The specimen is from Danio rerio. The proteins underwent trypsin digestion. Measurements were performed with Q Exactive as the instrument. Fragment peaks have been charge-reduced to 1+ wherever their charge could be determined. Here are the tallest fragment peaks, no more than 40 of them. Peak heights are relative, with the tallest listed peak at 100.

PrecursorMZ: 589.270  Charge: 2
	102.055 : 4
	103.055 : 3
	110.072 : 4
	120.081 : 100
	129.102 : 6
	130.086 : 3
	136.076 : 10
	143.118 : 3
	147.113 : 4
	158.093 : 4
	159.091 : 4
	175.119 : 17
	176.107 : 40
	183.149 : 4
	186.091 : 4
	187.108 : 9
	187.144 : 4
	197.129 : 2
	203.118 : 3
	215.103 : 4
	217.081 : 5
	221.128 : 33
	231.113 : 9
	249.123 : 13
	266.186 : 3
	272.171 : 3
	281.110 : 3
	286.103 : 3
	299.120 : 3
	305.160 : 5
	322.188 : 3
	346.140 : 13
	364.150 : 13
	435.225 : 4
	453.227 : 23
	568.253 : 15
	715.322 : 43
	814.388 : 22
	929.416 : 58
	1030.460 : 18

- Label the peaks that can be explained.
  Imm-F = 120.081, y1-NH3 = 158.093, y1 = 175.119, int. DV-CO = 187.108, int. DV = 215.103, int. TD = 217.081, a2 = 221.128, b2-H2O = 231.113, b2 = 249.123, y2-NH3 = 305.160, y2 = 322.188, b3-H2O = 346.140, b3 = 364.150, y3 = 453.227, y4 = 568.253, y5 = 715.322, y6 = 814.388, y7 = 929.416, y8 = 1030.460

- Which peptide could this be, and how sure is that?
  #1 FTDVFDMFR, 0.99

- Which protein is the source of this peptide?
  Protein farnesyltransferase/geranylgeranyltransferase type-1 subunit alpha (fnta, A1L1V1), residues 74 to 82.